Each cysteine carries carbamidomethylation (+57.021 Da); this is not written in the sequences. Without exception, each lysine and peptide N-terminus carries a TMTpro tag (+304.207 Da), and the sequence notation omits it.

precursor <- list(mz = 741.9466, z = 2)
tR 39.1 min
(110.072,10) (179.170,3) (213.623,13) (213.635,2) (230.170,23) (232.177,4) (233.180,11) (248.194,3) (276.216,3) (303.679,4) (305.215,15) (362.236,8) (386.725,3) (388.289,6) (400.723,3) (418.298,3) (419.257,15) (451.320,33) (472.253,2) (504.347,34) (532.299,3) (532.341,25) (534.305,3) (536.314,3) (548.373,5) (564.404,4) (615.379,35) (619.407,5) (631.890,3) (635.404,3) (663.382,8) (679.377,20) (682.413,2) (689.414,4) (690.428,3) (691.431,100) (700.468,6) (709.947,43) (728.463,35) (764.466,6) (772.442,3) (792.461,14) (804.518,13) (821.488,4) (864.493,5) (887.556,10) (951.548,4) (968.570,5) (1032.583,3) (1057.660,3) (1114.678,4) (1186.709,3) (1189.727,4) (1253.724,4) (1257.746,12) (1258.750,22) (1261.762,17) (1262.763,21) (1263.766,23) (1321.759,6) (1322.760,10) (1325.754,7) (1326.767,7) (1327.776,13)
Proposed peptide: GGIM[Oxidation]LPE[Methyl]K (fairly high, 90%)
PTMs: oxidation on M4 and methylation on E7 | Formula: C54[13C]14H117N11[15N]4O18S | Mass error: +0.9 ppm | Intensity explained: 57% | Bonds covered: 6 of 7 | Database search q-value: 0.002
Fragment matches:
mz,ion
305.215,cleaved tag
362.236,b1
419.257,b2
451.320,y1
504.347,a3
532.341,b3
615.379,b4-CH4SO
679.377,b4
691.431,y3
709.947,precursor-CH4SO++
728.463,b5-CH4SO
764.466,a5
792.461,b5
804.518,y4
887.556,y5-CH4SO
951.548,y5
968.570,b7-CH4SO
1057.660,y7-CH4SO

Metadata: The specimen is from Homo sapiens. Experimental condition: material: cells; health: childhood B cell precursor acute lymphoblastic leukemia; extract: soluble protein after heat treatment; fraction: 56. Proteolysis: trypsin. Data were collected with HCD fragmentation on Q Exactive HF.